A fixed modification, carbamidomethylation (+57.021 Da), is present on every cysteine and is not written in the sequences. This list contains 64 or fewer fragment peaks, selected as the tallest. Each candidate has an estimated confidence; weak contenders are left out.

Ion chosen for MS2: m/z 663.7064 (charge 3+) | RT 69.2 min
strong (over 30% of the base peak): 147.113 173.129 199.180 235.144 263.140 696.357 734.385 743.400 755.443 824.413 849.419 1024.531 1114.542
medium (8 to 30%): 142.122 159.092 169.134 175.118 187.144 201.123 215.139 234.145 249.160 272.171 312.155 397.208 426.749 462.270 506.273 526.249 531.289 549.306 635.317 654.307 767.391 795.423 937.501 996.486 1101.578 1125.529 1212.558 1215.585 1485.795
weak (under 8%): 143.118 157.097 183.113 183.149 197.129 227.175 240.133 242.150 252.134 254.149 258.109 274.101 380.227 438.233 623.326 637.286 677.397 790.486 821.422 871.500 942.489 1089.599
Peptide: VYLKPPGPLSLGLQEYSK
Assignment confidence: 99%
Modifications: none
Formula: C94H149N21O26
Theoretical neutral mass: 1988.0983 Da
Error: -0.4 ppm
Explained intensity: 53%
Backbone bonds with an ion: 13 of 17
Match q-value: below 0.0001
From protein: CNH domain-containing protein (DPMN_090461, A0A9D4KZR8)
Protein positions: 740-757
Precursor neutral mass: 1988.097 Da
Residues whose order the peaks leave open: V1-Y2, L3-K4, P5-G7
Peak labels: 147.113 y1, 234.145 y2, 397.208 y3, 526.249 y4, 654.307 y5, 767.391 y6, 824.413 y7, 937.501 y8, 1024.531 y9, 1485.795 y14, 743.400 y14^2, 263.140 b2, 755.443 b7, 426.749 b8^2, 637.286 y5-NH3, 235.144 a2, 173.129 internal LS-CO, 183.113 internal LS-H2O, 201.123 internal LS, 242.150 internal LQ, 252.134 internal PPG, 258.109 internal QE, 380.227 internal KPPG, 462.270 internal PPGPL, 549.306 internal PPGPLS

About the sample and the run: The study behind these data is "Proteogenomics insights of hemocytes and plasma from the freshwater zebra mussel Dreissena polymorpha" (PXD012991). The sample was sourced from Dreissena polymorpha. Digestion: trypsin. For these measurements the instrument was Q Exactive.